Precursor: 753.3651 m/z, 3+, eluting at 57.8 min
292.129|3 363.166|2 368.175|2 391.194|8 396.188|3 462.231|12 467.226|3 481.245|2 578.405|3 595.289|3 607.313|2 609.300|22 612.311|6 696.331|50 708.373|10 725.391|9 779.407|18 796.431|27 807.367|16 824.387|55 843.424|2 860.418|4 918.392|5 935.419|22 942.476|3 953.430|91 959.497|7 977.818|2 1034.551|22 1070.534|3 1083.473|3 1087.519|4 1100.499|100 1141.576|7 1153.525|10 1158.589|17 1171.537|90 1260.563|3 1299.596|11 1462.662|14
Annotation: {"int(YQ)": 292.129, "int(AYQ)": 363.166, "y3": 391.194, "b5-NH3": 396.188, "y4": 462.231, "b6-NH3": 467.226, "b7-NH3": 595.289, "y5": 609.300, "b7": 612.311, "y6": 696.331, "b8-NH3": 708.373, "b8": 725.391, "b9-NH3": 779.407, "b9": 796.431, "y7-NH3": 807.367, "y7": 824.387, "y8-H2O": 935.419, "b10-NH3": 942.476, "y8": 953.430, "b10": 959.497, "b11-NH3": 1070.534, "y9-NH3": 1083.473, "y9": 1100.499, "y10-H2O": 1153.525, "b12": 1158.589, "y10": 1171.537, "y11": 1299.596, "y12": 1462.662}
Rank 1: AGVANAQLAYQAFEQSFASER (99%)
Modified residues: none
Error: -1.3 ppm
Backbone bonds with an ion: 12 of 20
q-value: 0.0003
From protein: Transaldolase (tal, A0AAI8ZIP7)
Location: 233-253
Taxon: Clavibacter nebraskensis
Precursor neutral mass: 2257.073 Da
Order not shown by the fragments: A1-Q7, S19-R21

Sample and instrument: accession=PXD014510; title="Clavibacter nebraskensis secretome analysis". The biological source of the sample is Clavibacter nebraskensis NCPPB 2581. Cleaved with trypsin. The instrument was Q Exactive.